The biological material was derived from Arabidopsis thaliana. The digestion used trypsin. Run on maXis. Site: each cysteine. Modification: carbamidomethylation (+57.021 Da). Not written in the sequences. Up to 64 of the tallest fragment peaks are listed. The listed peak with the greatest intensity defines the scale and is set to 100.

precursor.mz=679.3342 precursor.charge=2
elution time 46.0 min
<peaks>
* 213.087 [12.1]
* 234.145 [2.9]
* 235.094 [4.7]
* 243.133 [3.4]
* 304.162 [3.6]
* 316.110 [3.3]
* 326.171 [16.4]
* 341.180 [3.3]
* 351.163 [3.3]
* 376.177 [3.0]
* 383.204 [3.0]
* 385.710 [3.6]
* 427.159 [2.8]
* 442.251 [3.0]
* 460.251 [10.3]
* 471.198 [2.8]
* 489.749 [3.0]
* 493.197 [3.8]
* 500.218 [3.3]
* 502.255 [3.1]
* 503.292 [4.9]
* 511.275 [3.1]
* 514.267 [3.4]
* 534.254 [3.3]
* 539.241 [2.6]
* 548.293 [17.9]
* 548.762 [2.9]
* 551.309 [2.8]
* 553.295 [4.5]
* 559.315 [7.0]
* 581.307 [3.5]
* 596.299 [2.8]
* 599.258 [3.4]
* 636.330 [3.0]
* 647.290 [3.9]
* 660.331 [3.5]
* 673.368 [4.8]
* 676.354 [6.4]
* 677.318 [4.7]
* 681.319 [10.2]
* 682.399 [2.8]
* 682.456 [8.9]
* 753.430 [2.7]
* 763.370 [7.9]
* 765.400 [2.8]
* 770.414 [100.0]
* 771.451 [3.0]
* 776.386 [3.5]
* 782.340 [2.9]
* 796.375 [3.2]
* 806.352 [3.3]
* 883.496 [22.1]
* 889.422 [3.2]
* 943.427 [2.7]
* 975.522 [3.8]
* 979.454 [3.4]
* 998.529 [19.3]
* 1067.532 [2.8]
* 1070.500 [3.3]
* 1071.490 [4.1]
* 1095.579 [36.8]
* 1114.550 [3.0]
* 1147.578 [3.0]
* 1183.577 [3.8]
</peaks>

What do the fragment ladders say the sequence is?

The neutral mass is 1356.654 Da for the 2+ precursor at m/z 679.3342.

For the y series, read from the C-terminus and start from water plus a proton (19.018):
y2 304.162: +285.144 = perhaps E + R, or V + W (order unknown)
y? 460.251: +156.089 = perhaps R, or G + V (order unknown)
y? 559.315: +99.064 = V
y? 673.368: +114.053 = N
y? 770.414: +97.046 = P
y? 883.496: +113.082 = L/I
y? 998.529: +115.033 = D
y? 1095.579: +97.050 = P
MH+ minus the last y ion: 262.08 = perhaps D + F, or D + M(+15.99), or M + M (order unknown)

What the steps support is [262.08]PDLPNV[156.089][285.144]; they leave the rest open. Leu and Ile weigh the same, so both are written L.

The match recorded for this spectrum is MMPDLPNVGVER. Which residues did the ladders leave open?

The gap of 262.08 is MM, calculated 262.081.
The gap of 156.089 is GV, calculated 156.090.
The gap of 285.144 is ER, calculated 285.144.
The whole peptide comes to 1356.653 Da, against 1356.654 measured.

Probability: 99%
Labelled peaks: 304.162 = y_2, 460.251 = y_4, 559.315 = y_5, 673.368 = y_6, 770.414 = y_7, 385.710 = y_7(2+), 883.496 = y_8, 442.251 = y_8(2+), 998.529 = y_9, 1095.579 = y_10, 548.293 = y_10(2+), 235.094 = a_2, 213.087 = int(PD), 326.171 = int(PDL)